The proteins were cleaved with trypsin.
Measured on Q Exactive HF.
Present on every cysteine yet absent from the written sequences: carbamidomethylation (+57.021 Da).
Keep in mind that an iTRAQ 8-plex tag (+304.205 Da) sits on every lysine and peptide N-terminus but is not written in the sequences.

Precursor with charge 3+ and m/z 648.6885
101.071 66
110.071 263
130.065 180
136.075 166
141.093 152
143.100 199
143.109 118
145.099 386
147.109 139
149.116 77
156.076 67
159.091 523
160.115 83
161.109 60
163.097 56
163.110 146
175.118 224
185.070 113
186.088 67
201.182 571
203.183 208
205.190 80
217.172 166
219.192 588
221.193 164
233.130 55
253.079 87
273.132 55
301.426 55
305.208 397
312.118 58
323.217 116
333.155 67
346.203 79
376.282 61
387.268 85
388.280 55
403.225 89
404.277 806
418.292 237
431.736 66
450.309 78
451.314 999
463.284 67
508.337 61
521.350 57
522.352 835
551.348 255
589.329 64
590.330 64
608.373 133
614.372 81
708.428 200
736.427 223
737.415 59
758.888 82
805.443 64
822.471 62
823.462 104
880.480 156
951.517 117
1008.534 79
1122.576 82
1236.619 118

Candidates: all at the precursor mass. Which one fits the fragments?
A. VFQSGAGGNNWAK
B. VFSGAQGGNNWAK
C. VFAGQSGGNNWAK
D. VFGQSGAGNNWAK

Answer: D, VFGQSGAGNNWAK. Matched b and y ions by option: 11 for A, 10 for B, 10 for C and 14 for D.

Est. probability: 99%
Ion assignments: imm. Q (101.071); imm. W (159.091); internal-GQ (186.088); whole tag (305.208); internal-FGQ (333.155); y3-17^2 (346.203); a1 (376.282); y4-17^2 (403.225); b1 (404.277); y1 (451.314); y2 (522.352); b2 (551.348); b3 (608.373); y3 (708.428); b4 (736.427); b5-18 (805.443); y4 (822.471); b5 (823.462); b6 (880.480); b7 (951.517); b8 (1008.534); b9 (1122.576); b10 (1236.619)